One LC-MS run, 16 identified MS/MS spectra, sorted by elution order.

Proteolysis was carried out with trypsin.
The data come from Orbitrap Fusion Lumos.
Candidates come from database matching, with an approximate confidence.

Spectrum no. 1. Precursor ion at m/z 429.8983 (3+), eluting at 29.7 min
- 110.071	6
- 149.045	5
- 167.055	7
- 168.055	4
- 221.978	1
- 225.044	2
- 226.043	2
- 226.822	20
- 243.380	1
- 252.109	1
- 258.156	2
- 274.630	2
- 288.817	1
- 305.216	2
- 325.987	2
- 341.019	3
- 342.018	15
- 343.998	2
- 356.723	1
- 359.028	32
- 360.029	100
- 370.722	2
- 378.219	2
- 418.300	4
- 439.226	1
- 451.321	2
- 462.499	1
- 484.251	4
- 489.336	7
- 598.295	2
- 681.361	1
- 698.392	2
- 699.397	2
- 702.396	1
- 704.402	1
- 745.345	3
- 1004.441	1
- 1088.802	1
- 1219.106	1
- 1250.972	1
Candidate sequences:
- [+304.2071]-LAHNPEM[+15.9949]R, very likely
Calculated mass: 1286.6726 Da; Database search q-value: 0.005; Order taken from the database: H3-N4, P5-R8
Assigned peaks:
y4(2+) 274.630
b1 418.300
b2 489.336
b4(2+) 370.722
y2-CH4SO 258.156
y4-CH4SO 484.251
y5-CH4SO 598.295
H immonium 110.071
whole tag 305.216

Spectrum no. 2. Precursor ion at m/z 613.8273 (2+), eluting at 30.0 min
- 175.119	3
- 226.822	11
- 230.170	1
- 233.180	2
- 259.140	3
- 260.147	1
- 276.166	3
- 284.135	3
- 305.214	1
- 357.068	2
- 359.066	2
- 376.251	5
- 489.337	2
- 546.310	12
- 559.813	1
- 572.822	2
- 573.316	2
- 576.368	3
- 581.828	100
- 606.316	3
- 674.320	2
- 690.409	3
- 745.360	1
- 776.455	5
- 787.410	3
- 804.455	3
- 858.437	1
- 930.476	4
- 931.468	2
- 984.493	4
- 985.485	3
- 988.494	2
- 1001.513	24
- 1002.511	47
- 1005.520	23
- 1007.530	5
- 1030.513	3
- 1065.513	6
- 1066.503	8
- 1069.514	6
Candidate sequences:
- [+304.2071]-ALSNNM[+15.9949]TR, very likely
Calculated mass: 1225.6410 Da; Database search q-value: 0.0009; Order taken from the database: none
Assigned peaks:
y1 175.119
y2 276.166
b1 376.251
b2 489.337
b3 576.368
b4 690.409
b5 804.455
y2-NH3 259.140
y6-CH4SO 674.320
y7-CH4SO 787.410
a5 776.455
precursor-CH4SO(2+) 581.828
whole tag 305.214

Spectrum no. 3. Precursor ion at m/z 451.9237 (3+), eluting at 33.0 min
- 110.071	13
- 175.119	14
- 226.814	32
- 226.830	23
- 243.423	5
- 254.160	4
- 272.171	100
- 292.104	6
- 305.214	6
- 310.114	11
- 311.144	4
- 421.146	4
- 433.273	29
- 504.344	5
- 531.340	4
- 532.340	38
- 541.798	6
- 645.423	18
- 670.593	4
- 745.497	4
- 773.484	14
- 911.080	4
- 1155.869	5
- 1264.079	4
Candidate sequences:
- [+304.2071]-QVLQHGDPR, near certain
Calculated mass: 1352.7485 Da; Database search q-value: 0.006; Order taken from the database: H5-D7
Assigned peaks:
y1 175.119
y2 272.171
b1 433.273
b2 532.340
b3 645.423
b4 773.484
b7(2+) 541.798
y2-H2O 254.160
a2 504.344
int(HGD) 310.114
H immonium 110.071
whole tag 305.214

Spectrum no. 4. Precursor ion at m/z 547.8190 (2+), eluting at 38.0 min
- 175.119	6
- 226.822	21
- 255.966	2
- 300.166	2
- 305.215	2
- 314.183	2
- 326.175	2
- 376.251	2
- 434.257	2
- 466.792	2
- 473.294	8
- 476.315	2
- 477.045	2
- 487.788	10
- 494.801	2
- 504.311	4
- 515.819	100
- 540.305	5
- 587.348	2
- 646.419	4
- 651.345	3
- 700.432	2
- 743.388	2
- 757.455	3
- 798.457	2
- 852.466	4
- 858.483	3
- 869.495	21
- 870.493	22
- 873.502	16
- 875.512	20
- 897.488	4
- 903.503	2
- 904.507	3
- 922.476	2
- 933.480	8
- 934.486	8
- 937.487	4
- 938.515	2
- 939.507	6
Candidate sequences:
- [+304.2071]-AQM[+15.9949]IGVR, very likely
Calculated mass: 1093.6239 Da; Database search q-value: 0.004; Order taken from the database: I4-V6
Assigned peaks:
y1 175.119
b1 376.251
b2 504.311
b3 651.345
y3-NH3 314.183
b3-CH4SO 587.348
b4-CH4SO 700.432
b5-CH4SO 757.455
b6-NH3 903.503
a2 476.315
precursor-CH4SO(2+) 515.819
whole tag 305.215

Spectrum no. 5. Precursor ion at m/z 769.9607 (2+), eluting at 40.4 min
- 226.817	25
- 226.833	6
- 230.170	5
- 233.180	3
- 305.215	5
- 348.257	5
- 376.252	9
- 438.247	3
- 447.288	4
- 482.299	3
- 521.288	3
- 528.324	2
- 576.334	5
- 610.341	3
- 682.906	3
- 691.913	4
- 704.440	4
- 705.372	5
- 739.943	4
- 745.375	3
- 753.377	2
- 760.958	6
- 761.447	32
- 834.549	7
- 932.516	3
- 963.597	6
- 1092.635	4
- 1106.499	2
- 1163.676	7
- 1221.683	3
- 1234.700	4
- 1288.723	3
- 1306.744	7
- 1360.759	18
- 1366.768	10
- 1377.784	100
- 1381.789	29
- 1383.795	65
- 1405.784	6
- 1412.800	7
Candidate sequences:
- [+304.2071]-AAEELNK[+304.2071]R, near certain
Calculated mass: 1537.9073 Da; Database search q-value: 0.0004; Order taken from the database: L5-N6
Assigned peaks:
y4 834.549
y5 963.597
y5(2+) 482.299
y6 1092.635
y7 1163.676
b1 376.252
b2 447.288
b3 576.334
b4 705.372
b6 932.516
b7(2+) 682.906
y3-NH3 704.440
a1 348.257
precursor-H2O(2+) 760.958
precursor-NH3(2+) 761.447
whole tag 305.215

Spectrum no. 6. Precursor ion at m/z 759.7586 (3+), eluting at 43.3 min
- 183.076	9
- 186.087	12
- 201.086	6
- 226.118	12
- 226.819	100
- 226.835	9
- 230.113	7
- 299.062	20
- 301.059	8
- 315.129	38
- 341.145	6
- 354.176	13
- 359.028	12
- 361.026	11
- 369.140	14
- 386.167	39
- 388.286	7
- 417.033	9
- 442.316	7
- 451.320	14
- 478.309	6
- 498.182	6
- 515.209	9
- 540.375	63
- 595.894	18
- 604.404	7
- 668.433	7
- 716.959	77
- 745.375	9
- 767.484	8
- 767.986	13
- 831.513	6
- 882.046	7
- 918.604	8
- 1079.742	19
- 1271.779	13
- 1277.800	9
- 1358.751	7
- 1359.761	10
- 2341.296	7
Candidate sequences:
- [+42.0106]-SANAETQTPQQPVK[+304.2071]K[+304.2071], near certain
Calculated mass: 2276.2622 Da; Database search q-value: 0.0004; Order taken from the database: S1-A2, P12-V13
Assigned peaks:
y1 451.320
y2(2+) 442.316
y4 1079.742
y4(2+) 540.375
y5(2+) 604.404
y6(2+) 668.433
y7(2+) 716.959
y8(2+) 767.484
y9(2+) 831.513
b2 201.086
b3 315.129
b4 386.167
b5 515.209
y5-NH3(2+) 595.894
b2-H2O 183.076
b4-NH3 369.140
b5-NH3 498.182
int(AN) 186.087
int(PQ) 226.118
int(TQ) 230.113
int(PQQ) 354.176
y8(2+) isotope 767.986

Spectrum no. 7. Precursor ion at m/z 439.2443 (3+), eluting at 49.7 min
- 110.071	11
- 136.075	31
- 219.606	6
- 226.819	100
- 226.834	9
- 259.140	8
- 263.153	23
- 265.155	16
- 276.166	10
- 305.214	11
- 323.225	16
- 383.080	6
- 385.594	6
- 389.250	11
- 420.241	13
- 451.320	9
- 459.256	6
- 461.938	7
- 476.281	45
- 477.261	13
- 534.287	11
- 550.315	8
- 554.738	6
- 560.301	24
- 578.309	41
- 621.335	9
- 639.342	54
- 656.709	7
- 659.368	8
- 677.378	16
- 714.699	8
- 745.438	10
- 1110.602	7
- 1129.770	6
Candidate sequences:
- [+304.2071]-DGTVYSITR, near certain
Calculated mass: 1314.7104 Da; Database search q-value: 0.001; Order taken from the database: T8-R9
Assigned peaks:
y2 276.166
y3 389.250
y4 476.281
y5 639.342
b1 420.241
b2 477.261
b3 578.309
b4 677.378
y2-NH3 259.140
y5-H2O 621.335
b2-H2O 459.256
b3-H2O 560.301
b4-H2O 659.368
a3 550.315
Y immonium 136.075
whole tag 305.214

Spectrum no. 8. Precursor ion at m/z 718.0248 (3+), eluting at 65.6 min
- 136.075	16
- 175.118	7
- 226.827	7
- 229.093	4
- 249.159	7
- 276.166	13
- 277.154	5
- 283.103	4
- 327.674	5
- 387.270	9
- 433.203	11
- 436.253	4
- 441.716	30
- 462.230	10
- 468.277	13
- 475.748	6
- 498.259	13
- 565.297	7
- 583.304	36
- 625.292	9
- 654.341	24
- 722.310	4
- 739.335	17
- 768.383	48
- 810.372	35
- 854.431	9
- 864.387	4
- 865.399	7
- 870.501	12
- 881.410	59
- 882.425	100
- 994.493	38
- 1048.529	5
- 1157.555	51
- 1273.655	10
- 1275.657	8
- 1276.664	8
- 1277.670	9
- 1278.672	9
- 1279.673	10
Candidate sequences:
- [+304.2071]-YDANNIYLAANYGETR, near certain
Calculated mass: 2151.0557 Da; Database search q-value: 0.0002; Order taken from the database: G13-E14
Assigned peaks:
y1 175.118
y2 276.166
y4 462.230
y5 625.292
y6 739.335
y7 810.372
y8 881.410
y9 994.493
y10 1157.555
b1 468.277
b2 583.304
b3 654.341
b4 768.383
b5 882.425
y6-NH3 722.310
y8-NH3 864.387
b2-H2O 565.297
b5-NH3 865.399
a5 854.431
int(NN) 229.093
int(IY-CO) 249.159
int(IY) 277.154
Y immonium 136.075

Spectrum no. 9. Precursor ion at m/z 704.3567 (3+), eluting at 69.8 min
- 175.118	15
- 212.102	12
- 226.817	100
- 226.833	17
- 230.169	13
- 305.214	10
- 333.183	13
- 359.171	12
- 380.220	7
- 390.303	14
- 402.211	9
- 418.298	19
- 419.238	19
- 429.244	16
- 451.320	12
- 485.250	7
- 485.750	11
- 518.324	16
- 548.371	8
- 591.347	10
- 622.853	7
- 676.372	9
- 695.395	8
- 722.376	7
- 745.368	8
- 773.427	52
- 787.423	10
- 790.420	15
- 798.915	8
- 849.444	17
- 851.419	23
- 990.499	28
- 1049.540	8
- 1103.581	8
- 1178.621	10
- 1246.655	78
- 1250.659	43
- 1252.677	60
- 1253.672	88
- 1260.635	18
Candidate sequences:
- [+304.2071]-VNM[+15.9949]GEPNFEPSAVPFR, near certain
Calculated mass: 2110.0478 Da; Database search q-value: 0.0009; Order taken from the database: V1-N2, M3-G4, P6-N7, F8-E9, S11-V13, P14-F15
Assigned peaks:
y1 175.118
y3 419.238
y6 676.372
y7 773.427
y9 1049.540
y11 1260.635
b2 518.324
b4 722.376
b5 851.419
y3-NH3 402.211
b5-CH4SO 787.423
int(PNF) 359.171
whole tag 305.214

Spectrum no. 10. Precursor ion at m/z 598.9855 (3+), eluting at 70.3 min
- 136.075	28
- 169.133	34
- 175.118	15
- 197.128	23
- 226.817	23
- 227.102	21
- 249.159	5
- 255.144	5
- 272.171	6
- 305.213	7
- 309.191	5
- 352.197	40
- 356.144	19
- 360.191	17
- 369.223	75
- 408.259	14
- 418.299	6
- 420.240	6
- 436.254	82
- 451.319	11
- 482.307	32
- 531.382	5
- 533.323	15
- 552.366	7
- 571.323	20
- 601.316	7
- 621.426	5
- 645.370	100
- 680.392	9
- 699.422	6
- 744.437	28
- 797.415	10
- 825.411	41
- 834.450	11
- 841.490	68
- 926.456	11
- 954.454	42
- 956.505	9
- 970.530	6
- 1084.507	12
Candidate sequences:
- [+304.2071]-MYPEEPVYLPPR, near certain
Calculated mass: 1793.9347 Da; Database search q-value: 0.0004; Order taken from the database: Y2-E4
Assigned peaks:
y1 175.118
y2 272.171
y3 369.223
y4 482.307
y5 645.370
y6 744.437
y7 841.490
y8 970.530
b1 436.254
b4 825.411
b5 954.454
y2-NH3 255.144
y3-NH3 352.197
a1 408.259
a2 571.323
a4 797.415
a5 926.456
int(PV-CO) 169.133
int(PV) 197.128
int(PE) 227.102
int(PEE) 356.144
int(PVY) 360.191
Y immonium 136.075
whole tag 305.213

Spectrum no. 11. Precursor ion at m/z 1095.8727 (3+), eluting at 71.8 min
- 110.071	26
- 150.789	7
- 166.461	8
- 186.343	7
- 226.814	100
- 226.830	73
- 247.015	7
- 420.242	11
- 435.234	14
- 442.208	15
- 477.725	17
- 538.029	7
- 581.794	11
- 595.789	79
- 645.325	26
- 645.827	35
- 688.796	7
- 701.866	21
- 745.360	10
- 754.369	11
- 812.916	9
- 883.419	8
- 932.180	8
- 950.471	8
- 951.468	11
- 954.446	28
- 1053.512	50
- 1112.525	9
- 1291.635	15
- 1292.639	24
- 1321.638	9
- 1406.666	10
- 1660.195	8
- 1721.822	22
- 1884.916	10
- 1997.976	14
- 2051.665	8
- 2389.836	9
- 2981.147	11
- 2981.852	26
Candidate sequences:
- [+304.2071]-DYGNEAVHVLYGTGVDGGNITNSNVPYR, very likely
Calculated mass: 3284.6023 Da; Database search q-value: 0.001; Order taken from the database: Y2-N4, Y11-V15, G17-I20, T21-V25, P26-R28
Assigned peaks:
y3 435.234
y8 950.471
y12 1291.635
y13 1406.666
b1 420.242
b4 754.369
b5 883.419
b6 954.446
b7 1053.512
b8(2+) 595.789
b9(2+) 645.325
b10(2+) 701.866
H immonium 110.071
b9(2+) isotope 645.827

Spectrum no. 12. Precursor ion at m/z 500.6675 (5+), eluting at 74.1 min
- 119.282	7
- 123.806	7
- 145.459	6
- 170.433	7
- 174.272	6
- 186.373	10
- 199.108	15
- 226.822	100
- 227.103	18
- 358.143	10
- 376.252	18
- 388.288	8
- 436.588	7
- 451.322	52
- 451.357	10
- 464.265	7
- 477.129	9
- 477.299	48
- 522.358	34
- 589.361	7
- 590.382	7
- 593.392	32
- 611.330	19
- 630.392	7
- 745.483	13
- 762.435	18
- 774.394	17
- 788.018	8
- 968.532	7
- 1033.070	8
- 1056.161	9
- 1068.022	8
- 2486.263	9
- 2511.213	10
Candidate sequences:
- [+304.2071]-ATIDGLENMNSPEMVAAK[+304.2071], very likely
Calculated mass: 2498.3006 Da; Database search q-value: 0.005; Order taken from the database: D4-G5, L6-V15
Assigned peaks:
y1 451.322
y2 522.358
y3 593.392
b1 376.252
b2 477.299
b3 590.382
b5 762.435
int(PEM) 358.143

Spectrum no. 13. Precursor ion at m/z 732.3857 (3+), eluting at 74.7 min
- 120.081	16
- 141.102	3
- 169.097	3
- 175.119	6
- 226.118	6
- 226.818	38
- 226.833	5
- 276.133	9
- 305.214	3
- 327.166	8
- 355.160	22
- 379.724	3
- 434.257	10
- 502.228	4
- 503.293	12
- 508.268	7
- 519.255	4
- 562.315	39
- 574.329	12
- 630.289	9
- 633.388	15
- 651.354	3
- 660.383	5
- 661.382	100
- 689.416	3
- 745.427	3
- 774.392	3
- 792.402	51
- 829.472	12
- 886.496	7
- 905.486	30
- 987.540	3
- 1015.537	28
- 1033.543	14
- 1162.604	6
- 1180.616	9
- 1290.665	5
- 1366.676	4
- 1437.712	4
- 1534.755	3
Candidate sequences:
- [+304.2071]-EQVPAGEFQIMSAGTGIR, near certain
Calculated mass: 2194.1377 Da; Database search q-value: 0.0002; Order taken from the database: M11-S12, G14-I17
Assigned peaks:
y1 175.119
y5 503.293
y6 574.329
y8 792.402
y9 905.486
y10 1033.543
y11 1180.616
y13 1366.676
y14 1437.712
y15 1534.755
b1 434.257
b2 562.315
b3 661.382
b5 829.472
b6 886.496
b7 1015.537
b8 1162.604
b9 1290.665
y8-H2O 774.392
y10-H2O(2+) 508.268
a3 633.388
a7 987.540
int(PA-CO) 141.102
int(PA) 169.097
int(PAG) 226.118
int(FQ) 276.133
int(PAGE) 355.160
int(PAGEF) 502.228
int(PAGEFQ) 630.289
F immonium 120.081
whole tag 305.214

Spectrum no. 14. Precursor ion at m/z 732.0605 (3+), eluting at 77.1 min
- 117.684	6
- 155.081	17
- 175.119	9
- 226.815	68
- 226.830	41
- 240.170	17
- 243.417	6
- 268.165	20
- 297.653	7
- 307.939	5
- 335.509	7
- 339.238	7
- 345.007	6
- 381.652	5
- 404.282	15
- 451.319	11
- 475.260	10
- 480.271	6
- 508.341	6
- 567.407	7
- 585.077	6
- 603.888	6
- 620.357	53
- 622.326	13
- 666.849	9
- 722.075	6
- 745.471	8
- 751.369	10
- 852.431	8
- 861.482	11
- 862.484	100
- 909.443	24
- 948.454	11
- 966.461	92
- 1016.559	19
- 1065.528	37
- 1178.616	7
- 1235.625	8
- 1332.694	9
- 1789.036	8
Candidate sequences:
- [+304.2071]-VTDIEPGLVGGTEFSNVR, near certain
Calculated mass: 2193.1602 Da; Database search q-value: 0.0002; Order taken from the database: T2-D3, I4-E5, S15-V17
Assigned peaks:
y1 175.119
y4 475.260
y5 622.326
y6 751.369
y7 852.431
y8 909.443
y9 966.461
y10 1065.528
y11 1178.616
y12 1235.625
y13 1332.694
y13(2+) 666.849
b1 404.282
b3 620.357
b5 862.484
b7 1016.559
y9-H2O 948.454
int(PG) 155.081
int(PGL) 268.165

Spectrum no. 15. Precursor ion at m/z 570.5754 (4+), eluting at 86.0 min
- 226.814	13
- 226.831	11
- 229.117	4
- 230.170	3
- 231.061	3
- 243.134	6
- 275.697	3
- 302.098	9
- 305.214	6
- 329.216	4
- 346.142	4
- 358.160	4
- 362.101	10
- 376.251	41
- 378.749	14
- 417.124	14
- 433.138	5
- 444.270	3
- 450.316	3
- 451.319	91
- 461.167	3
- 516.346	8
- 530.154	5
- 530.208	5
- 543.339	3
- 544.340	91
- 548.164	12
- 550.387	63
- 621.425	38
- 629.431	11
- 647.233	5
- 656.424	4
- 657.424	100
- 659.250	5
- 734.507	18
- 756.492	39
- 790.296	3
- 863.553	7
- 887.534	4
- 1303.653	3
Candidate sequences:
- [+304.2071]-APAIVMDDADLELAVK[+304.2071], near certain
Calculated mass: 2278.2740 Da; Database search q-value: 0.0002; Order taken from the database: P2-A3, D7-D10
Assigned peaks:
y1 451.319
y2 550.387
y2(2+) 275.697
y3 621.425
y4 734.507
y5 863.553
b1 376.251
b3 544.340
b4 657.424
b5 756.492
b6 887.534
b10 1303.653
a3 516.346
a4 629.431
int(DL) 229.117
int(DD) 231.061
int(LE) 243.134
int(DDA) 302.098
int(VMD) 346.142
int(DLE) 358.160
int(MDD) 362.101
int(DDAD) 417.124
int(MDDA) 433.138
int(VMDD) 461.167
whole tag 305.214

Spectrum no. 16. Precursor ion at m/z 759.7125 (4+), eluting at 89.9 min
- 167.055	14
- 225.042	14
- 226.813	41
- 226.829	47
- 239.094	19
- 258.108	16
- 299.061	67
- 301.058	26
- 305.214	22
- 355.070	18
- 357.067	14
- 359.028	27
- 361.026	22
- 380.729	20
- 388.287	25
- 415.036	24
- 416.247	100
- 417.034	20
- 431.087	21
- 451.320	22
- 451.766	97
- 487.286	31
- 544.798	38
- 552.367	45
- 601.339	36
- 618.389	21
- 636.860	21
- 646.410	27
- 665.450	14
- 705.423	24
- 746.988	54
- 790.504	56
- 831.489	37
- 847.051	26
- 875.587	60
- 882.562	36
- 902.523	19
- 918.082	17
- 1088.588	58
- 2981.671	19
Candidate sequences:
- [+304.2071]-LLDNAAADLAAISGQK[+304.2071]PLITK[+304.2071], near certain
Calculated mass: 3034.8212 Da; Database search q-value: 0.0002; Order taken from the database: L1-D3, N4-A5, A7-D8, G14-K16, P17-L18
Assigned peaks:
y1 451.320
y2 552.367
y3 665.450
y5 875.587
y8(2+) 746.988
y9(2+) 790.504
y10(2+) 847.051
y11(2+) 882.562
y12(2+) 918.082
b3 646.410
b5 831.489
b6 902.523
b8 1088.588
int(AAD) 258.108
int(GQK[+304.2071]) 618.389
int(SGQK[+304.2071]) 705.423
whole tag 305.214